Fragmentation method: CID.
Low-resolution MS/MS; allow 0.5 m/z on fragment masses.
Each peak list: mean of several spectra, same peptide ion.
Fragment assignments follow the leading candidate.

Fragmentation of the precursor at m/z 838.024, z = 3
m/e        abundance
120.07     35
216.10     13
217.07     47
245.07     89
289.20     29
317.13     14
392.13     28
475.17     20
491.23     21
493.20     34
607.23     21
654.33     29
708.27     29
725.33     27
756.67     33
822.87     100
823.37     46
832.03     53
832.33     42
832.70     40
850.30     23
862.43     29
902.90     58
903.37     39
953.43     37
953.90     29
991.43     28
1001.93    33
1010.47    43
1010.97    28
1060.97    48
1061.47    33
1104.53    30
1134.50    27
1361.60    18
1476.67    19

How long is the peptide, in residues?
22 residues.

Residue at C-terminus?
Lysine, i.e. K.

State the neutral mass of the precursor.
Take the m/z, subtract 1.00728, multiply what remains by 3, and you get 2511.050 Da.

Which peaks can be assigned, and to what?
Imm-F 120.07, a2 217.07, b2 245.07, y3 289.20, b3 392.13, b4-H2O 475.17, y5 491.23, b4 493.20, b5 607.23, y6 654.33, b6 708.27, y7 725.33, y20+++ 756.67, y15++ 822.87, precursor-H2O+++ 832.03, b7-H2O 850.30, y8 862.43, y16++ 902.90, y17++ 953.43, y9 991.43, y18++ 1010.47, y19++ 1060.97, y10 1104.53, y20++ or b10-NH3 1134.50, y12 1361.60, y13 1476.67

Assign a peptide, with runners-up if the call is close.
DEFTNTC[Carbamidomethyl]PADQEIEHAYSDAAK
How sure: 99%
Lower-ranked matches: -

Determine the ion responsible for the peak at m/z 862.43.
The ion observed at m/z 862.43 is y8. It represents the last 8 residues (HAYSDAAK), charge 1+.

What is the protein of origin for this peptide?
Chloride intracellular channel protein 6 (Clic6, Q811Q2), residues 588 to 609.

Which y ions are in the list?
y3, y5, y6, y7, y8, y9, y10, y12, y13, y15, y16, y17, y18, y19 and y20.

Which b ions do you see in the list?
b2, b3, b4, b5 and b6.